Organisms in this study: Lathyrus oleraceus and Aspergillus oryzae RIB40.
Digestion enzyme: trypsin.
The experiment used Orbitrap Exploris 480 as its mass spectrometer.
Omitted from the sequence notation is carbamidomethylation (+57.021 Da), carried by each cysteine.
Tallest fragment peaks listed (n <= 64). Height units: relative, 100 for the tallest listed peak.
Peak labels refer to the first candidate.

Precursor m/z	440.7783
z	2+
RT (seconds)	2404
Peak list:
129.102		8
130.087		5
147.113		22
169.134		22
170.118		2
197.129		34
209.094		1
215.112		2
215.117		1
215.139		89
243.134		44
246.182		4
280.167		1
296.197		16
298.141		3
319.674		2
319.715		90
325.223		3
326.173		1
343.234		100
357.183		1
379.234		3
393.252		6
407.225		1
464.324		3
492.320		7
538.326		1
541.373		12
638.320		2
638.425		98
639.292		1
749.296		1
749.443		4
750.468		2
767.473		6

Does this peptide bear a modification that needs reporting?
No, nothing to report.

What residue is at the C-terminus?
Lysine, symbol K.

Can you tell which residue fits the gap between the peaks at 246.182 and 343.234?
The residue mass of proline (P) is 97.053, which matches the gap of 97.052.

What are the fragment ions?
y1 +K at 147.113, y2 +V at 246.182, y3 +P at 343.234, y5 +VV at 541.373, y6 +P at 638.425, y6^2 at 319.715, y7 +E at 767.473, b2 +IE at 243.134, b5 +PVV at 538.326, y1-H2O at 129.102, y1-NH3 at 130.087, y3-H2O at 325.223, a2 at 215.139, PV-CO internal at 169.134, PV internal at 197.129, PVV internal at 296.197, EPV internal at 326.173, PVVP internal at 393.252, PVVPV internal at 492.320

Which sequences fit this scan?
{"IEPVVPVK": 0.99}

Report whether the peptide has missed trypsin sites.
None were missed.

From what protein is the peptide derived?
AsorizinA (oeiA, A0A0H5BJN0, Aspergillus oryzae), residues 100 to 107 (shared; other genes: 1).

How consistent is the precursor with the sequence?
Calculated m/z: 440.7788; error: -1.0 ppm.